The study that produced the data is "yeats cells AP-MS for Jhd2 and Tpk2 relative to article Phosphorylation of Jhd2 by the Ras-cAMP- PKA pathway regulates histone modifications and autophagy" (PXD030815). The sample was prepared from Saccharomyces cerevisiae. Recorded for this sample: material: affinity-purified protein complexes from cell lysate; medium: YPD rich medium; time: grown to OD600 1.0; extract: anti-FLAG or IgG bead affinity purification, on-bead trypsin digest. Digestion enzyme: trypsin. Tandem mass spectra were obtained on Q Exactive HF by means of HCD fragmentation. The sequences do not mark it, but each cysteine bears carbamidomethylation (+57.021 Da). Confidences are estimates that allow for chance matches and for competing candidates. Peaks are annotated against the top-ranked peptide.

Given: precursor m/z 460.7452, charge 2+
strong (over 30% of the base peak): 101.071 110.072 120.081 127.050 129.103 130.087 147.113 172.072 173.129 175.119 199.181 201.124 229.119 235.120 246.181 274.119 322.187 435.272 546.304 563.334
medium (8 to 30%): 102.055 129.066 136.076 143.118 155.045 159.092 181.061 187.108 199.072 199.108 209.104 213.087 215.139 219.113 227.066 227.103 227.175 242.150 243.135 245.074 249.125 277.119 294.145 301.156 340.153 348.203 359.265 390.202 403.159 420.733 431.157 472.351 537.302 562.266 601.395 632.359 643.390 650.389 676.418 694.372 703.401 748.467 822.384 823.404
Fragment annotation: 175.119 -> y1, 322.187 -> y2, 435.272 -> y3, 563.334 -> y4, 676.418 -> y5, 245.074 -> b2, 546.304 -> y4-NH3, 227.066 -> b2-H2O, 340.153 -> b3-H2O, 102.055 -> a1, 101.071 -> Imm-Q, 120.081 -> Imm-F
Match: EDLQLFR - firm, 98%
Mods: none
Formula: C41H65N11O13
Calculated mass: 919.4763 Da
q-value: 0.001
Observed mass: 919.476 Da